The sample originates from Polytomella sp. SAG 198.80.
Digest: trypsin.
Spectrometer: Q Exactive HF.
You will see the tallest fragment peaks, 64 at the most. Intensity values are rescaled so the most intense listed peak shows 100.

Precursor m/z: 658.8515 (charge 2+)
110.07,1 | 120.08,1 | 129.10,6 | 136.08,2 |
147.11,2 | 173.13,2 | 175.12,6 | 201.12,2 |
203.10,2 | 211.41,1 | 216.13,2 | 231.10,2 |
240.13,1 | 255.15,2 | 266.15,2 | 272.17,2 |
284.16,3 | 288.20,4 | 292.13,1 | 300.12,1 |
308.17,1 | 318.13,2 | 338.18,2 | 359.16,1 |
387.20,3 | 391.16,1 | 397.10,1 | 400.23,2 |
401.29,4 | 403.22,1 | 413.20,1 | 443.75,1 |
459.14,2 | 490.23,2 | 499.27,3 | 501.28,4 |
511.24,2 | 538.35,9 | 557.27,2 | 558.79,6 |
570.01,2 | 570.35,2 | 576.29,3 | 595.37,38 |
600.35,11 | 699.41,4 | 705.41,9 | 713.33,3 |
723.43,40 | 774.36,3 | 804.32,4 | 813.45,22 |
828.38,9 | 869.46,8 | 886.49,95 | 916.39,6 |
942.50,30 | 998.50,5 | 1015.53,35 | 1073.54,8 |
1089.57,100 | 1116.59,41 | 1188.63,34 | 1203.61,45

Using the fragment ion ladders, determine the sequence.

Precursor at m/z 658.8515 and 2+, hence neutral mass 1315.688 Da.

y series | from C-terminus | start H2O + H+ (19.018):
y1 175.12: +156.10 = R
y2 288.20: +113.08 = L/I
y3 401.29: +113.09 = L/I
y4 538.35: +137.06 = H
y5 595.37: +57.02 = G
y6 723.43: +128.06 = Q
y7 886.49: +163.06 = Y
y8 1015.53: +129.04 = E
y9 1116.59: +101.06 = T
y10 1203.61: +87.02 = S
Remaining mass between the last y ion and MH+: 113.09 = L/I

Answer: the peptide is LSTEYQGHIIR, with calculated mass 1315.688 Da. These steps cannot tell L from I.

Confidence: 0.99
Annotation:
| m/z | ion |
|---|---|
| 110.07 | imm H |
| 136.08 | imm Y |
| 173.13 | a2 |
| 175.12 | y1 |
| 201.12 | b2 |
| 203.10 | TE-CO internal |
| 231.10 | TE internal |
| 284.16 | b3-H2O |
| 288.20 | y2 |
| 292.13 | YQ internal |
| 300.12 | STE-H2O internal |
| 308.17 | GHI internal |
| 318.13 | STE internal |
| 401.29 | y3 |
| 413.20 | b4-H2O |
| 443.75 | y7^2+ |
| 499.27 | y8-H2O^2+ |
| 538.35 | y4 |
| 558.79 | y9^2+ |
| 595.37 | y5 |
| 723.43 | y6 |
| 869.46 | y7-NH3 |
| 886.49 | y7 |
| 998.50 | y8-NH3 |
| 1015.53 | y8 |
| 1116.59 | y9 |
| 1203.61 | y10 |